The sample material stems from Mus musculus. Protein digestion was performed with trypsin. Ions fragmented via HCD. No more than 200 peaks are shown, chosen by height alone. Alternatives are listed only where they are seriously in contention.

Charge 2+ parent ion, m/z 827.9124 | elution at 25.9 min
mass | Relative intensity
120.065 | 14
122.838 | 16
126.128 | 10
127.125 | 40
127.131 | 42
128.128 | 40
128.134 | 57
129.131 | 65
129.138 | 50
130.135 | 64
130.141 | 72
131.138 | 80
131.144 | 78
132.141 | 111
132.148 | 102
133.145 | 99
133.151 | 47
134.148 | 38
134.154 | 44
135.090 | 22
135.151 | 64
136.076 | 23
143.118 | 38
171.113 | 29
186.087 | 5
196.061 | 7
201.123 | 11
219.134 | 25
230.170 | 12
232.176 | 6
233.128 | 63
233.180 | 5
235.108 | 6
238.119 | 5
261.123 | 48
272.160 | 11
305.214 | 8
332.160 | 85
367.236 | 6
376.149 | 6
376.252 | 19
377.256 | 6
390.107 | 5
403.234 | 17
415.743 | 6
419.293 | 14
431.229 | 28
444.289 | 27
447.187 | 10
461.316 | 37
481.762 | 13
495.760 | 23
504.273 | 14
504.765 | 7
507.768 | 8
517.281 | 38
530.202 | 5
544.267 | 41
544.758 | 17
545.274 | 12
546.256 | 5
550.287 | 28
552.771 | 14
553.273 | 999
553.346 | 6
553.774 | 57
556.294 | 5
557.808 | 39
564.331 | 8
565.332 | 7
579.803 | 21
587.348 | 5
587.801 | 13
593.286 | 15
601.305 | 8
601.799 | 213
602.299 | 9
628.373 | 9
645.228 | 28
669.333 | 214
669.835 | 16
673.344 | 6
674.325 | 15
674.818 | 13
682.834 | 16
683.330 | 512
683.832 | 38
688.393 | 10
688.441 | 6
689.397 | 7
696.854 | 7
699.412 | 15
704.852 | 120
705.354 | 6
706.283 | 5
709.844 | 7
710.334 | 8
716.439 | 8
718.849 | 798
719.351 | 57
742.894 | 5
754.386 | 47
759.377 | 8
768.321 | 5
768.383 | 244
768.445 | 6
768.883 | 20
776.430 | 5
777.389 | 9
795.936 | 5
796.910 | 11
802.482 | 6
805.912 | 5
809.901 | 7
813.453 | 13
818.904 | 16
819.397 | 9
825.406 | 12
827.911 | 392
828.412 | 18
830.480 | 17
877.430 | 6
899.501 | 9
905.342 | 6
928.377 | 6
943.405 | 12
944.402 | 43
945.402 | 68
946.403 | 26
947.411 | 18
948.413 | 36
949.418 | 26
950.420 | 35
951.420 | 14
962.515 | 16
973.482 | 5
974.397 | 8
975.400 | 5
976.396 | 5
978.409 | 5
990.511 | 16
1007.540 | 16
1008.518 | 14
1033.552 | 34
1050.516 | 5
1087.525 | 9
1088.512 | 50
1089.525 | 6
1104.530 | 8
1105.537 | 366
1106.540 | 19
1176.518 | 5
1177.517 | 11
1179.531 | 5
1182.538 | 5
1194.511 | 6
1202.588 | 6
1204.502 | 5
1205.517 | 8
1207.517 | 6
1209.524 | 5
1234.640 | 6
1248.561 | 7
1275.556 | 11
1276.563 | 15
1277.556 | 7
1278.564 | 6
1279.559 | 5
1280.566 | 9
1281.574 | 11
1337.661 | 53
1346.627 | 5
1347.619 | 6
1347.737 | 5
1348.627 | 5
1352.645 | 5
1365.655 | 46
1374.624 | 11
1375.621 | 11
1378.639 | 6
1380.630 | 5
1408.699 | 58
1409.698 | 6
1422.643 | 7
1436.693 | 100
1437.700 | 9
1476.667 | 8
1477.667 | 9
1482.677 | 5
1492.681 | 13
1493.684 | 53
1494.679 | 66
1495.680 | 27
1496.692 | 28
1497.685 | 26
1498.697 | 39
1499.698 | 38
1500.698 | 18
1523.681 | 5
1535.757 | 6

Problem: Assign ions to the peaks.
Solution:
* 120.065 = y1
* 126.128 = reporter
* 127.125 = reporter
* 127.131 = reporter
* 128.128 = reporter
* 128.134 = reporter
* 129.131 = reporter
* 129.138 = reporter
* 130.135 = reporter
* 130.141 = reporter
* 131.138 = reporter
* 131.144 = reporter
* 132.141 = reporter
* 132.148 = reporter
* 133.145 = reporter
* 133.151 = reporter
* 134.148 = reporter
* 134.154 = reporter
* 135.151 = reporter
* 136.076 = imm. Y
* 143.118 = int. AV-CO
* 171.113 = int. AV
* 186.087 = int. AN
* 201.123 = y2-H2O
* 219.134 = y2
* 233.128 = int. PY-CO
* 235.108 = int. YA
* 261.123 = int. PY
* 272.160 = y3-H2O
* 305.214 = tag ion
* 332.160 = int. PYA
* 376.149 = int. DPY
* 390.107 = int. NC(cam)D
* 431.229 = int. PYAV
* 447.187 = int. DPYA
* 461.316 = b1
* 495.760 = b6++
* 530.202 = int. PSANC(cam)
* 544.267 = b7-H2O++
* 544.758 = b7-NH3++
* 550.287 = y5
* 553.273 = b7++
* 553.774 = b7++ 13C
* 593.286 = b8-NH3++
* 601.799 = b8++
* 602.299 = b8++ 13C
* 628.373 = b3-NH3
* 645.228 = int. PSANC(cam)D
* 674.325 = b9-H2O++
* 674.818 = b9-NH3++
* 683.330 = b9++
* 683.832 = b9++ 13C
* 688.441 = a4
* 699.412 = b4-NH3
* 709.844 = b10-H2O++
* 710.334 = b10-NH3++
* 716.439 = b4
* 718.849 = b10++
* 719.351 = b10++ 13C
* 759.377 = b11-H2O++
* 768.383 = b11++
* 768.883 = b11++ 13C
* 802.482 = a5
* 813.453 = b5-NH3
* 818.904 = prec-H2O++
* 827.911 = prec++
* 828.412 = prec++ 13C
* 830.480 = b5
* 962.515 = a6
* 973.482 = b6-NH3
* 990.511 = b6
* 1087.525 = b7-H2O
* 1088.512 = b7-NH3
* 1089.525 = b7-NH3 13C
* 1105.537 = b7
* 1106.540 = b7 13C
* 1194.511 = y11
* 1202.588 = b8
* 1337.661 = a9
* 1365.655 = b9
* 1408.699 = a10
* 1409.698 = a10 13C
* 1436.693 = b10
* 1437.700 = b10 13C
* 1535.757 = b11

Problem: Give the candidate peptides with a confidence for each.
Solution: (tmtpro)-RPSANC(cam)DPYAVT - 0.99

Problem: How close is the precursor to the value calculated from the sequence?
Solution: -0.2 ppm, based on a calculated m/z of 827.9125.